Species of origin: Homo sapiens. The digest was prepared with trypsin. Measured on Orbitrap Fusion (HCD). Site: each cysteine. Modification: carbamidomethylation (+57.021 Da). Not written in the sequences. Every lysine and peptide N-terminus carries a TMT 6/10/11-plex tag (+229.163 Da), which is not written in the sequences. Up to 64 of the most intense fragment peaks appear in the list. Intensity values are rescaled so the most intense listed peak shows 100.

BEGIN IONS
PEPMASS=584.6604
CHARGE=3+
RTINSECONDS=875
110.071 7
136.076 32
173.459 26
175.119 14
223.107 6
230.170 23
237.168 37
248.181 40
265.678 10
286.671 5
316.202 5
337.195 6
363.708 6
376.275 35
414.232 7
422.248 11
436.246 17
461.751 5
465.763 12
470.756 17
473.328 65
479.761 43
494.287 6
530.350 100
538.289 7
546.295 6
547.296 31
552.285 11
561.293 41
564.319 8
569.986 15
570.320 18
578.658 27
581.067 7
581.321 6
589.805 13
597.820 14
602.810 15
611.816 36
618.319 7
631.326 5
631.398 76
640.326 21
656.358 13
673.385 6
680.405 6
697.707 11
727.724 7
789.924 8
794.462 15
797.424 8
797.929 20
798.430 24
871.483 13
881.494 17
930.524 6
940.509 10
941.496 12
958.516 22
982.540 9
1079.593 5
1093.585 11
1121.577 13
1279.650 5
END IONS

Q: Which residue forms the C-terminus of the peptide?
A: Lysine (K)

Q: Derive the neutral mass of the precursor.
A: Evaluating 3 × (m/z − 1.00728) gives 1750.959 Da.

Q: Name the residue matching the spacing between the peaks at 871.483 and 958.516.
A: Taking the difference yields 87.033, in agreement with serine (S), residue mass 87.032.

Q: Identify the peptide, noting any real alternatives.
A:
* RGETPTSYTGPK: 99%

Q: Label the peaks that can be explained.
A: 136.076 (imm Y); 230.170 (tag ion); 237.168 (y2++); 265.678 (y3++); 286.671 (b3++); 316.202 (y4++); 337.195 (b4++); 376.275 (y1); 436.246 (b6++); 470.756 (b7-H2O++); 473.328 (y2); 479.761 (b7++); 530.350 (y3); 552.285 (b8-H2O++); 561.293 (b8++); 578.658 (prec-H2O+++); 602.810 (b9-H2O++); 611.816 (b9++); 631.326 (b10-H2O++); 631.398 (y4); 640.326 (b10++); 656.358 (b4-NH3); 673.385 (b4); 794.462 (y5); 871.483 (b6); 881.494 (y6); 930.524 (a7); 940.509 (b7-H2O); 941.496 (b7-NH3); 958.516 (b7); 982.540 (y7); 1079.593 (y8); 1093.585 (a8); 1121.577 (b8); 1279.650 (b10)

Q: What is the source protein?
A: MAM domain-containing protein 2 (MAMDC2, Q7Z304), residues 532 to 543.

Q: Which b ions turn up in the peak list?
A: b3, b4, b6, b7, b8, b9 and b10.

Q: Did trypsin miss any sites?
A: The peptide has 1, after R1.